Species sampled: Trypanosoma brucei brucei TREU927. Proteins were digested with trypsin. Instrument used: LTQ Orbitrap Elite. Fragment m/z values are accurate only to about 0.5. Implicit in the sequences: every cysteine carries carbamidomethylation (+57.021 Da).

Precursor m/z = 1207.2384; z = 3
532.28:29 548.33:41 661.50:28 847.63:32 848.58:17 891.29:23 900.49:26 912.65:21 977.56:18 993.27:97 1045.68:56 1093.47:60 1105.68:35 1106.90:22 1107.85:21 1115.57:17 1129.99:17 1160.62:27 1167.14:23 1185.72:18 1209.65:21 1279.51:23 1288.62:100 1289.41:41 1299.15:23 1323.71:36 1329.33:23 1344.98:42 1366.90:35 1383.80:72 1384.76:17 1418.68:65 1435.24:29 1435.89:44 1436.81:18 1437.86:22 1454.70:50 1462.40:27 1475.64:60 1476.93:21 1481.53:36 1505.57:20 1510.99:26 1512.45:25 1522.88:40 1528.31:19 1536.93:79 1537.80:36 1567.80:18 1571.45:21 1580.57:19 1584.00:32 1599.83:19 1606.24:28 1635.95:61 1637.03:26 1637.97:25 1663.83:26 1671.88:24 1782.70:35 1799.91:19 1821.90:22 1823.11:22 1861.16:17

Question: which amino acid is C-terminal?
K, that is, lysine.

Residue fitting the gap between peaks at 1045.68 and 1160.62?
Observed difference: 114.94. Matching residue: aspartate (D). Residue mass: 115.03.

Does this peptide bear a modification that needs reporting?
Modifications to report: none.

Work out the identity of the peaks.
548.33	y5+
661.50	y6+
847.63	y7+
1105.68	y9+
1383.80	y11+
1454.70	y12+
993.27	y16++
1093.47	y18++
1344.98	y22++
1475.64	y24++
1510.99	y25++
1045.68	b10+
1160.62	b11+
1435.89	b13+
1522.88	b14+
1635.95	b15+
1821.90	b16+
1536.93	b26++
1580.57	b27++
1437.86	y12-NH3+
1571.45	b27-H2O++
848.58	y7+ isotope
1384.76	y11+ isotope
1637.03	b15+ isotope

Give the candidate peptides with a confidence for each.
GVNDTLANFIDQFSLWSEQADYEEWLSSINK
P(correct): 0.99
Competing matches: nothing close